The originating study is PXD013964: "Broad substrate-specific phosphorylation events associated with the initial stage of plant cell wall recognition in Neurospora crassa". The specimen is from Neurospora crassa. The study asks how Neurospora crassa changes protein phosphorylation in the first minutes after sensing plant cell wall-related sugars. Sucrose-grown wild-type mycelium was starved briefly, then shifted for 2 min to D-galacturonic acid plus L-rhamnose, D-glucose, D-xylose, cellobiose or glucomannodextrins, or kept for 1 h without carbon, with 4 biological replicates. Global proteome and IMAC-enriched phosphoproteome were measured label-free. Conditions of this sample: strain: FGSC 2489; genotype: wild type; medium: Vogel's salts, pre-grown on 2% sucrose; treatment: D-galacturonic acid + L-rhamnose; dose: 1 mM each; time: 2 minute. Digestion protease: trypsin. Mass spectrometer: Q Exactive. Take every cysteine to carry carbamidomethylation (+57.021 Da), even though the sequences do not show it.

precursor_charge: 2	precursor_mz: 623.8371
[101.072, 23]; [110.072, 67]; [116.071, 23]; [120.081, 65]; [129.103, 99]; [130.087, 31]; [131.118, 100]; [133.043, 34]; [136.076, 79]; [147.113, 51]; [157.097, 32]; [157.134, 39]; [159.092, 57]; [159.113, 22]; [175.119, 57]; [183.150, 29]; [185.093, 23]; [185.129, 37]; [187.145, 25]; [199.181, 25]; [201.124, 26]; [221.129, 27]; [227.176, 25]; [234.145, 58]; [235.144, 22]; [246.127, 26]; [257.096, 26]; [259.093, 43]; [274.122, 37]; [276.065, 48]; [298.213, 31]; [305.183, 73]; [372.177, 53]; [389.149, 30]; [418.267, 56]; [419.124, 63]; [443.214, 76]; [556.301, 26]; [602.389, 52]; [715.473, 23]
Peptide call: ICDE(+14.02)IAIIASK (85%)
Modified residues: methylation on E4
Chemical formula: C54H95N13O18S
Theoretical neutral mass: 1245.6639 Da
Error: -3.4 ppm
Explained intensity: 46%
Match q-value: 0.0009
Organism: Neurospora crassa
Neutral mass: 1245.660 Da
Order not fixed by the main ion series: I1-C2, A6-I7
Ions assigned:
ion	m/z
y1-H2O	129.103
y1-NH3	130.087
immonium C(cam)	133.043
y1	147.113
y2	234.145
a2	246.127
b2	274.122
int(IAI)	298.213
y3	305.183
int(DE(+14.02)I)	372.177
b3	389.149
y4	418.267
int(CDE(+14.02))	419.124
int(DE(+14.02)IA)	443.214
y6	602.389
y7	715.473